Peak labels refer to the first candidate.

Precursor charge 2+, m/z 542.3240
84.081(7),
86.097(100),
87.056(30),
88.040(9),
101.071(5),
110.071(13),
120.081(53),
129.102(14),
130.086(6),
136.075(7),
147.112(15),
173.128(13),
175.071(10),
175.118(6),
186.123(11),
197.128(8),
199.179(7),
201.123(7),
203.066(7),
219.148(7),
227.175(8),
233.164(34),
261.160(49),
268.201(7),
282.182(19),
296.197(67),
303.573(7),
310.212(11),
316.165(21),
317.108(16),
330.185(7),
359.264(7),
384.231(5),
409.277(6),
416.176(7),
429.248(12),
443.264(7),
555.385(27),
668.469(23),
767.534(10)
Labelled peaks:
mz,ion
147.112,y1
359.264,y3
555.385,y5
668.469,y6
767.534,y7
203.066,b2
317.108,b3
416.176,b4
129.102,y1-H2O
130.086,y1-NH3
88.040,a1
175.071,a2
310.212,int VLP
409.277,int VLPV
84.081,imm K-NH3
86.097,imm L/I
87.056,imm N
Interpretation: DSNVLPVIVK, 0.99
Molecular formula: C49H86N12O15
Precursor error: -0.1 ppm
Protein's organism: Bos taurus
Measured neutral mass: 1082.633 Da
Residues the ladder does not order: D1-S2, P6-V7, I8-V9

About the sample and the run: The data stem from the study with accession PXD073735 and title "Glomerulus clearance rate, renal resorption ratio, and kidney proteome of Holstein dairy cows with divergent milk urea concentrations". Sampled organism(s): Bos taurus. Cleavage enzyme: trypsin. Instrument of acquisition: Q Exactive HF.